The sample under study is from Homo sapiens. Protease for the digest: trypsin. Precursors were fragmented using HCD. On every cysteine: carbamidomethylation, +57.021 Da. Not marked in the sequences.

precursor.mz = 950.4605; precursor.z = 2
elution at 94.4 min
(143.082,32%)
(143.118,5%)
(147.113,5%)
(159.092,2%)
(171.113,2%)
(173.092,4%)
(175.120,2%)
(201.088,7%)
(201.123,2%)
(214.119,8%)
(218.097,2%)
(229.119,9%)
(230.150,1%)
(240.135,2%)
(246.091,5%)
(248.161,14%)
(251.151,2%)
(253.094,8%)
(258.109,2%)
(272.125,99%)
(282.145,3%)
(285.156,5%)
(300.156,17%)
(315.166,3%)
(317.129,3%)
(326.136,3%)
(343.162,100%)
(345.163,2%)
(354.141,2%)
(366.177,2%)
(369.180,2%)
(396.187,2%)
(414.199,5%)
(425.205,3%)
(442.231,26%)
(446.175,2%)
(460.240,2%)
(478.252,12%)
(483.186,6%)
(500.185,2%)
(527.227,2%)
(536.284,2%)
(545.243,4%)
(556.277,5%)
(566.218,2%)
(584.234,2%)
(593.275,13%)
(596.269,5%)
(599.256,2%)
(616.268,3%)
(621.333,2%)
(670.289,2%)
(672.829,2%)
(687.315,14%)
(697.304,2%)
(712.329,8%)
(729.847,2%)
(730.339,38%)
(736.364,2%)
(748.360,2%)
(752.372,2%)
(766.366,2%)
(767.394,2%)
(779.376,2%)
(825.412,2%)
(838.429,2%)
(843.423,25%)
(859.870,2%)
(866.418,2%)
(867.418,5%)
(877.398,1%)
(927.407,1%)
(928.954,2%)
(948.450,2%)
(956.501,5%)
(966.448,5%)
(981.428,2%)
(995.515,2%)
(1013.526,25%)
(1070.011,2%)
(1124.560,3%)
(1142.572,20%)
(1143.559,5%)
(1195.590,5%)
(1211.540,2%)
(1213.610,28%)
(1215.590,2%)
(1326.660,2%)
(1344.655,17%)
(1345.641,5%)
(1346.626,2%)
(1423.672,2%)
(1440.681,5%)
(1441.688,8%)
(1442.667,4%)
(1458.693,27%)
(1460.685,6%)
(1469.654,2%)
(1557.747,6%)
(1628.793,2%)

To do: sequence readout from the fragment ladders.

The precursor m/z of 950.4605 at charge 2+ translates to a neutral mass of 1898.906 Da.

In the y series, reading runs from the C-terminus and begins at water plus a proton (19.018):
y1 147.113: +128.095 = K
y2 248.161: +101.048 = T
y4 478.252: +230.091 = tentatively E + T, or M + V, order unknown
y5 593.275: +115.023 = D
y6 730.339: +137.064 = H
y7 843.423: +113.084 = L/I
y8 956.501: +113.078 = L/I
y9 1013.526: +57.025 = G
y10 1142.572: +129.046 = E
y11 1213.610: +71.038 = A
y12 1344.655: +131.045 = M
y13 1458.693: +114.038 = N
y15 1628.793: +170.100 = tentatively A + V, or G + L/I, order unknown
Last y -> MH+ (whole peptide): 271.12 = tentatively D + R, order unknown

Starting from a proton (1.007), the b series reads from the N-terminus:
b? 143.082: +142.075 = a gap consistent with A + A
b? 272.125: +129.043 = E
b? 343.162: +71.037 = A
b? 442.231: +99.069 = V
b? 556.277: +114.046 = N
b? 687.315: +131.038 = M

So far the sequence reads {142.075}EAVNMAEGLLHD{230.091}TK, with masses in place of the unread parts. L stands for leucine or isoleucine, which have the same mass.

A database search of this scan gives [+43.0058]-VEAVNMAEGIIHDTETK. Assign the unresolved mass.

- [+43.0058]-V: calculated 142.074, observed 142.075
- TE: calculated 230.090, observed 230.091
Calculated mass 1898.904 Da; observed 1898.906 Da.

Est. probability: 99%
Fragment ions:
143.08: b1
143.12: internal AV-CO
147.11: y1
171.11: internal AV
173.09: internal EA-CO
201.09: internal EA
214.12: internal VN
218.10: internal NM-CO
230.15: y2-H2O
246.09: internal NM
248.16: y2
251.15: internal IH
253.09: internal HD
258.11: internal AEG
272.13: b2
282.15: internal EAV-H2O
285.16: internal AVN
300.16: internal EAV
315.17: a3
317.13: internal NMA
343.16: b3
345.16: internal VNM
354.14: internal HDT
366.18: internal IHD
414.20: internal EAVN
442.23: b4
446.18: internal NMAE
460.24: y4-H2O
478.25: y4
483.19: internal HDTE
556.28: b5
593.28: y5
670.29: b6-NH3
672.83: y12^2
687.32: b6
712.33: y6-H2O
729.85: y13^2
730.34: y6
825.41: y7-H2O
843.42: y7
956.50: y8
995.52: y9-H2O
1013.53: y9
1124.56: y10-H2O
1142.57: y10
1195.59: y11-H2O
1213.61: y11
1344.66: y12
1440.68: y13-H2O
1441.69: y13-H2O 13C
1458.69: y13
1628.79: y15